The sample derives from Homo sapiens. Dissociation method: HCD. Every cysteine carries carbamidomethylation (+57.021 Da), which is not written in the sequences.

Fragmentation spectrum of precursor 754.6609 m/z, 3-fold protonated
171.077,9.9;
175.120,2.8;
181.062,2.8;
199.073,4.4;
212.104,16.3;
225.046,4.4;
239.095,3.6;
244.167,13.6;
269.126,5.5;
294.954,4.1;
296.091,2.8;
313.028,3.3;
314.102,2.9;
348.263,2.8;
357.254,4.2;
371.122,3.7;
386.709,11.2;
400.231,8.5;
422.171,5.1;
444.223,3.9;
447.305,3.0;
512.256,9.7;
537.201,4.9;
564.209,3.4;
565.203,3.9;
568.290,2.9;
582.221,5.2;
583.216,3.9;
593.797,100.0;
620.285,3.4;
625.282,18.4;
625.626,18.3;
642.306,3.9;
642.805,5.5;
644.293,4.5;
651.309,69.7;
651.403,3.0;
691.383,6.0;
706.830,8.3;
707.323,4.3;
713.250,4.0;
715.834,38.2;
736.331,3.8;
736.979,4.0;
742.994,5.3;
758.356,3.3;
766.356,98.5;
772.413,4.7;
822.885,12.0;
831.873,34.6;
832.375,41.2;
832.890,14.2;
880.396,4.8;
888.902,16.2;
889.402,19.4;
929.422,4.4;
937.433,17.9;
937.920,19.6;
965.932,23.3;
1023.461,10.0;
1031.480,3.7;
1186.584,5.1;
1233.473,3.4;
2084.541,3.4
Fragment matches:
- y1+, 175.120
- b2-H2O+, 199.073
- int. PN, 212.104
- int. GPN, 269.126
- b3-H2O+, 314.102
- b4-H2O+, 371.122
- y6++, 386.709
- y3+, 400.231
- y7++, 444.223
- b6-H2O+, 582.221
- y10++, 593.797
- y11-H2O++, 642.306
- y11-NH3++, 642.805
- y17+++, 644.293
- y11++, 651.309
- y12-H2O++, 706.830
- y12-NH3++, 707.323
- b7-H2O+, 713.250
- y12++, 715.834
- y13++, 766.356
- y6+, 772.413
- y14-H2O++, 822.885
- y14++, 831.873
- y14++ isotope, 832.375
- y15-NH3++, 880.396
- y15++, 888.902
- y15++ isotope, 889.402
- y16++, 937.433
- y17++, 965.932
- y18++, 1023.461
- y10+, 1186.584
Top candidate: ESDGPNMTEN(+0.98)GLEDESRPQR
Match confidence: 99%
Monoisotopic mass: 2260.9502 Da; Cleavages seen: 13 of 19; From protein: RNA-binding protein FXR2 (FXR2, P51116); Protein positions: 565-584; Species: Homo sapiens; Order taken from the database: E1-S2, G11-E13, E15-R17, P18-Q19